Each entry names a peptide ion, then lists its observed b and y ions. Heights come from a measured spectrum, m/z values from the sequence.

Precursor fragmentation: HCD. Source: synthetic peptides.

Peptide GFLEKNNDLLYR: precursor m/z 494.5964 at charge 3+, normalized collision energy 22
175.119 2.0 = y1
205.097 26.9 = b2
226.137 1.6 = y3++
282.679 2.4 = y4++
318.181 6.0 = b3
338.182 14.9 = y2
340.192 0.4 = y5++
397.214 0.4 = y6++
402.206 0.6 = b7++
447.224 1.2 = b4
451.266 36.7 = y3
454.235 0.3 = y7++
459.719 11.0 = b8++
516.261 2.3 = b9++
518.283 11.9 = y8++
564.350 14.2 = y4
572.803 0.4 = b10++
582.804 35.0 = y9++
639.346 100.0 = y10++
654.335 0.1 = b11++
679.377 2.6 = y5
689.362 0.7 = b6
712.880 0.1 = y11++
793.420 0.7 = y6
803.405 0.8 = b7
907.463 2.1 = y7
918.432 7.9 = b8
1031.516 1.4 = b9
1035.558 0.5 = y8
1144.600 0.1 = b10

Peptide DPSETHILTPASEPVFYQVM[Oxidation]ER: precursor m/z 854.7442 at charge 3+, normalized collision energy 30
175.119 9.7 = y1
213.087 4.4 = b2
300.119 1.7 = b3
304.162 5.9 = y2
339.666 1.3 = y5++
421.197 3.5 = y6++
429.162 1.6 = b4
451.197 19.9 = y3
494.731 9.0 = y7++
497.746 6.1 = b9++
530.209 1.2 = b5
546.272 8.4 = b10++
550.265 29.3 = y4
581.791 14.5 = b11++
592.792 96.5 = y9++
625.307 9.1 = b12++
657.313 1.5 = y10++
667.268 15.3 = b6
678.324 50.4 = y5
689.828 7.8 = b13++
738.354 9.4 = b14++
780.352 38.3 = b7
784.874 6.8 = y13++
787.888 4.2 = b15++
841.387 78.1 = y6
893.436 39.2 = b8
988.456 100.0 = y7
994.484 90.5 = b9
1087.524 20.6 = y8
1162.574 19.7 = b11
1184.577 84.6 = y9
1249.606 9.2 = b12
1313.620 3.9 = y10
1378.649 39.7 = b13
1400.651 5.5 = y11
1574.770 1.8 = b15

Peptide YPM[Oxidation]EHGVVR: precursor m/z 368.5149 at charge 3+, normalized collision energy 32
175.119 35.3 = y1
261.123 1.1 = b2
274.187 22.1 = y2
284.172 50.7 = y5++
348.693 12.2 = y6++
373.256 13.3 = y3
422.211 32.0 = y7++
430.277 100.0 = y4
470.737 53.2 = y8++
567.336 67.8 = y5
696.379 65.4 = y6
843.414 10.9 = y7